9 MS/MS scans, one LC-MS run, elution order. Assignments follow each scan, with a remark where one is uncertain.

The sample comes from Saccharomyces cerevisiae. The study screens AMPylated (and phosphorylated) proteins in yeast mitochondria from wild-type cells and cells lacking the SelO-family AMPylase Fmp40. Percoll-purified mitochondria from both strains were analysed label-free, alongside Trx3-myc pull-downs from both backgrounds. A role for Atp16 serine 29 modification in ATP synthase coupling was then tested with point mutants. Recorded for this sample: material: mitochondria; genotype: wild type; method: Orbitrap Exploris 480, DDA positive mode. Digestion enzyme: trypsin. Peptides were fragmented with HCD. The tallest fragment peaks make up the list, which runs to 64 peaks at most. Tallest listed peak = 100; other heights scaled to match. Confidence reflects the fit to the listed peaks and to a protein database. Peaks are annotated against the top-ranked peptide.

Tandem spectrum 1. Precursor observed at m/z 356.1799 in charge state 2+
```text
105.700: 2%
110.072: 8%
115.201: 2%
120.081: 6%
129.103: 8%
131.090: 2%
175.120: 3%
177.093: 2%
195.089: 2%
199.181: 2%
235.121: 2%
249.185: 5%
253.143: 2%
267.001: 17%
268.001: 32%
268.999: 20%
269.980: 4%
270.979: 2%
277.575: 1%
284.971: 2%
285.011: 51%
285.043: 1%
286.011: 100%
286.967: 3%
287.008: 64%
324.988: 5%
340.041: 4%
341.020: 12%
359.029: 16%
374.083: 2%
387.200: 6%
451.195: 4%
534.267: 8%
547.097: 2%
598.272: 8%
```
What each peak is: none made
Candidate sequences: not identified

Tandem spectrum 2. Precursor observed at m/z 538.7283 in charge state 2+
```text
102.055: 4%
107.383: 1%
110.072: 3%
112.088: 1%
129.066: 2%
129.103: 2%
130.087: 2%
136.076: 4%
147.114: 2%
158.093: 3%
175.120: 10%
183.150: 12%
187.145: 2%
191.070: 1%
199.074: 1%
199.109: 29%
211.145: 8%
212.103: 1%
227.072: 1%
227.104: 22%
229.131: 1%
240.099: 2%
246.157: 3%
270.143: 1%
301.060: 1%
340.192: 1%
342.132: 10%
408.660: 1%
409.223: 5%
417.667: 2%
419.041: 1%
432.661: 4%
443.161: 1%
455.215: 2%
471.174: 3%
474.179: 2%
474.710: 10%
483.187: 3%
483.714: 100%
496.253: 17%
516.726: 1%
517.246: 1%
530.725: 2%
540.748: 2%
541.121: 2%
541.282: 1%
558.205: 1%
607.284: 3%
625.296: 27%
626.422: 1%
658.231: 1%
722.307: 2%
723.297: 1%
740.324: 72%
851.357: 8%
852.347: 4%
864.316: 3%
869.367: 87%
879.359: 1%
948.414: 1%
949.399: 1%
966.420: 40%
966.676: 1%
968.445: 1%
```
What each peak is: none made
Candidate sequences: unidentified

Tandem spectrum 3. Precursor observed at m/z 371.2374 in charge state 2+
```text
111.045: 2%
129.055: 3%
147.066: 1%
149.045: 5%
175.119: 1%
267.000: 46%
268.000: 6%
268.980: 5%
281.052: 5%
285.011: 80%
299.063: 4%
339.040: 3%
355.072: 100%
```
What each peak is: none made
Candidate sequences: no reliable match

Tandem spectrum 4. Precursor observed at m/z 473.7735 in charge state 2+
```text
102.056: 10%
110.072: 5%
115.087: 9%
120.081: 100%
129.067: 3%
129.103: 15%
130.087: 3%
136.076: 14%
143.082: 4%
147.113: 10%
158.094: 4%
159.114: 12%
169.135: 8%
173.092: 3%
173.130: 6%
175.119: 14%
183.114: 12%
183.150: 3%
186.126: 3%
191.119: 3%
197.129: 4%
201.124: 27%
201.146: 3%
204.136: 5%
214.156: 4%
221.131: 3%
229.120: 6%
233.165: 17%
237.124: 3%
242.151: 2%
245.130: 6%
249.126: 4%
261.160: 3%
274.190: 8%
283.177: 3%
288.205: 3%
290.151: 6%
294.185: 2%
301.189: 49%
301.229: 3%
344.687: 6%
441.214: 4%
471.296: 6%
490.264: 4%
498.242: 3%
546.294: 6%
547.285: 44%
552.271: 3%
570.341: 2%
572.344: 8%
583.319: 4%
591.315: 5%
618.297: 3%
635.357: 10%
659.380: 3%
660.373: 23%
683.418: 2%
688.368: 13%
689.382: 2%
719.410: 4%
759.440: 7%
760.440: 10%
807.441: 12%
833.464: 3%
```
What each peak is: none made
Candidate sequences: no peptide assigned

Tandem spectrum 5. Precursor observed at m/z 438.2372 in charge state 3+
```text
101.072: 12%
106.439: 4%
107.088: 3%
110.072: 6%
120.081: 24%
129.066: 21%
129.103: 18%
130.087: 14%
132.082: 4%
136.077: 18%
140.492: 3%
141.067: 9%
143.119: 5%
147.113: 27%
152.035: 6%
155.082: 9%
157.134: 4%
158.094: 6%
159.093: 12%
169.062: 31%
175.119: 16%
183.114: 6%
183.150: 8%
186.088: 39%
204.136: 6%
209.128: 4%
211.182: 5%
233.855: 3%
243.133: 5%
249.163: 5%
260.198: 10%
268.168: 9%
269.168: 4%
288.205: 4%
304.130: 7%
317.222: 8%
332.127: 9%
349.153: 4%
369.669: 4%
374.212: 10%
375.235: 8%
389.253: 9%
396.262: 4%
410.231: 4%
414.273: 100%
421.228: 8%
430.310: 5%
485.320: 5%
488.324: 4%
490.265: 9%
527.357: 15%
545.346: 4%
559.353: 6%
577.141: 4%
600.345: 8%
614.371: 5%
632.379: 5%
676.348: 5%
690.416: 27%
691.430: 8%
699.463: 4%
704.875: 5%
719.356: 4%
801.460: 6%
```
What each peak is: none made
Candidate sequences: unidentified

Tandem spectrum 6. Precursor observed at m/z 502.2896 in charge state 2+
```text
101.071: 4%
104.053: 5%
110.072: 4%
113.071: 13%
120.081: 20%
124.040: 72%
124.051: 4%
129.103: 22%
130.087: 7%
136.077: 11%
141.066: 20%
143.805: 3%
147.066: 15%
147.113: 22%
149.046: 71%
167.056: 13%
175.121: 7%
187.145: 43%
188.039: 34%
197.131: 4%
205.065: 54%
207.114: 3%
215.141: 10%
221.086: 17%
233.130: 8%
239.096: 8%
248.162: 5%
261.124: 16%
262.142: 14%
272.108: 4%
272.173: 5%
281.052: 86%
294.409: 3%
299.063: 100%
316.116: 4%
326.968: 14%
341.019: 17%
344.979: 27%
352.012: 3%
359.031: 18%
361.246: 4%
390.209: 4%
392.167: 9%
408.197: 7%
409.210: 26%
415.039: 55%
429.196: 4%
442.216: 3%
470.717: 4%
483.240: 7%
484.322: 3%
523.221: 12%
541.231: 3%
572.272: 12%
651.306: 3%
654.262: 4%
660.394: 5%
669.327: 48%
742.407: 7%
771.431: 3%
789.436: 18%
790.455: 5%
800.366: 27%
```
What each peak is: 147.113 y1 +K, 248.162 y2 +T, 361.246 y3 +L, 660.394 y6 +GEI, 789.436 y7 +E, 215.141 b2 +TI, 129.103 y1-H2O, 130.087 y1-NH3, 771.431 y7-H2O, 197.131 b2-H2O, 187.145 a2
Candidate sequences:
1. TIEGEILTK 0.75
Likely interfering peptide: GM(ox)MPYFDK/2 at m/z 502.72, with 205.065 b2, 262.142 y2, 409.210 y3, 572.272 y4, 669.327 y5, 800.366 y6

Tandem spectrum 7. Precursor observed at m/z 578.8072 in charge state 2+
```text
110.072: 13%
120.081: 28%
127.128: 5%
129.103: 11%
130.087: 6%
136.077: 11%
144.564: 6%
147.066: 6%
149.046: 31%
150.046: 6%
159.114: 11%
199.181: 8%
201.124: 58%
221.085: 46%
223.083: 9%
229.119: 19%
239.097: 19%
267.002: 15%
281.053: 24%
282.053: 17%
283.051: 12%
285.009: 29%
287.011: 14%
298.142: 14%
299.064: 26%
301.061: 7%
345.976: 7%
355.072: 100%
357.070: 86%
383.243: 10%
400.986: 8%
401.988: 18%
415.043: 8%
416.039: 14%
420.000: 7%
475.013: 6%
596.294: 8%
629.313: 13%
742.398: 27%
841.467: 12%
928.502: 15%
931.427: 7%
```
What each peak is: none made
Candidate sequences: not identified

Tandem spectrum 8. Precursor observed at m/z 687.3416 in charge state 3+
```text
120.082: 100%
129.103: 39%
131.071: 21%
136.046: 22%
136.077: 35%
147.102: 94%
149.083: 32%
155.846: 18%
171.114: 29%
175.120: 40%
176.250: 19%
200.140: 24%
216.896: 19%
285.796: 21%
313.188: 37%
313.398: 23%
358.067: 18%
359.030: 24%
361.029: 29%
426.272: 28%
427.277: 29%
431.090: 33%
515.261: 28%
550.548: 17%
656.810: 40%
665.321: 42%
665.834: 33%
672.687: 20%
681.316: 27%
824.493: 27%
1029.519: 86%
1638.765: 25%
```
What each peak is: none made
Candidate sequences: not identified

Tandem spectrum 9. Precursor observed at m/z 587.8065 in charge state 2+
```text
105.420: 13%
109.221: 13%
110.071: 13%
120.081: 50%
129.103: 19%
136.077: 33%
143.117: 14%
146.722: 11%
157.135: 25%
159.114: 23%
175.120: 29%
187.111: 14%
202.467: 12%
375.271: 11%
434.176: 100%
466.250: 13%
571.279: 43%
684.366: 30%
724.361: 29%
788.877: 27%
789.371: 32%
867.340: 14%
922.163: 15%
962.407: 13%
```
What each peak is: none made
Candidate sequences: no confident match